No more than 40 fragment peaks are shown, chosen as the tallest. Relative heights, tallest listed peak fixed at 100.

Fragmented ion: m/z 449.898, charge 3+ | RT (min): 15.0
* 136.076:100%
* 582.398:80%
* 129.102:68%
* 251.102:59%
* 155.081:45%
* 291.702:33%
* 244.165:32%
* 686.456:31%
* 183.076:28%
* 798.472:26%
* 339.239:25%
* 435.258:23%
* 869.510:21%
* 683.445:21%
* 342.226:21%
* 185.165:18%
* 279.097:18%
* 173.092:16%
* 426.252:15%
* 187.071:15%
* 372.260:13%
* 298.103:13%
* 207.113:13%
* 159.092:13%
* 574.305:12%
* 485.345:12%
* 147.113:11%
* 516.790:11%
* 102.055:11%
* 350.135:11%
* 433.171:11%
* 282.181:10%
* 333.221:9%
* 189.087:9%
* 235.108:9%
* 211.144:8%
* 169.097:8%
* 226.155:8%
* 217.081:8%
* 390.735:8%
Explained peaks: y1 +K = 147.113 | y2 +P = 244.165 | y3 +K = 372.260 | y4 +L = 485.345 | y5 +P = 582.398 | y5^2 = 291.702 | y6 +T = 683.445 | y6^2 = 342.226 | y7 +D = 798.472 | y8 +A = 869.510 | y8^2 = 435.258 | y9^2 +Y = 516.790 | y10^2 +D = 574.305 | y1-H2O = 129.102 | y2-H2O = 226.155 | y6-H2O^2 = 333.221 | y7-H2O^2 = 390.735 | y8-H2O^2 = 426.252 | b2-H2O = 183.076 | b3-H2O = 298.103 | a1 = 102.055 | a2 = 173.092 | internal AD = 187.071 | internal DT-CO = 189.087 | internal YA-CO = 207.113 | internal PL = 211.144 | internal DT = 217.081 | internal YA = 235.108 | internal DY-CO = 251.102 | internal DY = 279.097 | internal PLK = 339.239 | internal ADY = 350.135 | imm. Y = 136.076
Peptide: EADYADTPLKPK
Chance of being right: 99%
Lower-ranked matches: none
Modified residues: none | Calculated monoisotopic mass: 1346.6718 Da | Backbone bonds with an ion: 10 of 11 | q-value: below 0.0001 | Species: Akkermansia muciniphila | Neutral mass: 1346.672 Da

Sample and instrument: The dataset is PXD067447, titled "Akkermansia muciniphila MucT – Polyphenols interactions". The sample was obtained from Akkermansia muciniphila ATCC BAA-835. Cleavage enzyme: trypsin. Fragmentation was carried out by HCD, with Orbitrap Exploris 480 as the instrument.